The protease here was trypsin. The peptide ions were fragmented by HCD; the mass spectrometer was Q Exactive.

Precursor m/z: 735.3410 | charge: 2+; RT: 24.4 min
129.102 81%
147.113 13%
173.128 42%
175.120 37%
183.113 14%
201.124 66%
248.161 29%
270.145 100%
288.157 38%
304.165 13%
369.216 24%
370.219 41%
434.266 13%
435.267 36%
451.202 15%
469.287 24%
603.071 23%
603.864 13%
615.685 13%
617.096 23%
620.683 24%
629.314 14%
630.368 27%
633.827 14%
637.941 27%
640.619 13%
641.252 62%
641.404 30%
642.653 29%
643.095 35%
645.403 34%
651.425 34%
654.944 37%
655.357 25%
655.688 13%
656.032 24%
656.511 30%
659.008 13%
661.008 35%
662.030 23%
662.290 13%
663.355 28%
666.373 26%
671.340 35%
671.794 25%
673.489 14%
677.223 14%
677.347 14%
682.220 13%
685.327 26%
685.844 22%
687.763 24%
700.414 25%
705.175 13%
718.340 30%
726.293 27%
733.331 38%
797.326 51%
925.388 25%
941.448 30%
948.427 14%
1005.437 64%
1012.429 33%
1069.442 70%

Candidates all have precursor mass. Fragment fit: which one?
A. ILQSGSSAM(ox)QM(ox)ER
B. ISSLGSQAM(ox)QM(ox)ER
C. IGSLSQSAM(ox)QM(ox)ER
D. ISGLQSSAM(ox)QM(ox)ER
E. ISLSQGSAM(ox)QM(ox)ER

Answer: B
Per candidate, the matched b and y ions number 5 for A, 10 for B, 6 for C, 6 for D and 7 for E.

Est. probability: 99%
What each peak is:
173.13 a2
175.12 y1
183.11 b2-18
201.12 b2
270.15 b3-18
288.16 b3
304.17 y2
451.20 y3
726.29 y5
733.33 y6-64
797.33 y6
925.39 y7
948.43 y8-64
1012.43 y8
1069.44 y9